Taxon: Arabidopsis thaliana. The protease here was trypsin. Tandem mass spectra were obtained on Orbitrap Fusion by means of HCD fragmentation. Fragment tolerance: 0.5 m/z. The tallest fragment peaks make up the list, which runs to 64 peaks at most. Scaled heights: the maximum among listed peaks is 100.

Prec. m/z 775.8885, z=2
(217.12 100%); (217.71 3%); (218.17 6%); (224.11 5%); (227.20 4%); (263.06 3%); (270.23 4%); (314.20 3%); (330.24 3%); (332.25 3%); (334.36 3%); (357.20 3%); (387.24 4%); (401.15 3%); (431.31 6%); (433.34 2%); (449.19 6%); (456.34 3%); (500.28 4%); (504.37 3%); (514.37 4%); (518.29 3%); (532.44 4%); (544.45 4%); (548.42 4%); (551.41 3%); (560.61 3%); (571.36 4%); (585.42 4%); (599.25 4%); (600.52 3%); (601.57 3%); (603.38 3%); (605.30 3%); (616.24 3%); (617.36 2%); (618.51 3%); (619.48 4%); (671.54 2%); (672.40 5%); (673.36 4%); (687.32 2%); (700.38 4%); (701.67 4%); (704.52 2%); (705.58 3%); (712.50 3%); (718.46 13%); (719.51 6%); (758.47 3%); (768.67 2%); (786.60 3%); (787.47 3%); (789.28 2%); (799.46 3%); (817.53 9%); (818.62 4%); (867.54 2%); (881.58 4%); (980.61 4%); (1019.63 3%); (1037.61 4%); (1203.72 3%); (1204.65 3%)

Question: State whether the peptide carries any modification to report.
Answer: No, none.

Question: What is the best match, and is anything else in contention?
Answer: VGIFDADVYGPSLPT
Confidence: confident

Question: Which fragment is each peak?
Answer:
- y2 +PT, 217.12
- y3 +L, 330.24
- y6 +GPS, 571.36
- b3 +VGI, 270.23
- b5 +FD, 532.44
- b6 +A, 603.38
- b7 +D, 718.46
- b8 +V, 817.53
- b9 +Y, 980.61
- b10 +G, 1037.61
- b6-18, 585.42
- b7-18, 700.38
- b8-18, 799.46
- b12-18, 1203.72
- a5, 504.37
- b7 M+1, 719.51
- b8 M+1, 818.62
- b12-18 M+1, 1204.65

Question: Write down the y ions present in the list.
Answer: y2, y3 and y6.

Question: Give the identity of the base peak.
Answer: Ion: y2. m/z: 217.12. Corresponds to the last 2 residues (PT), charge 1+.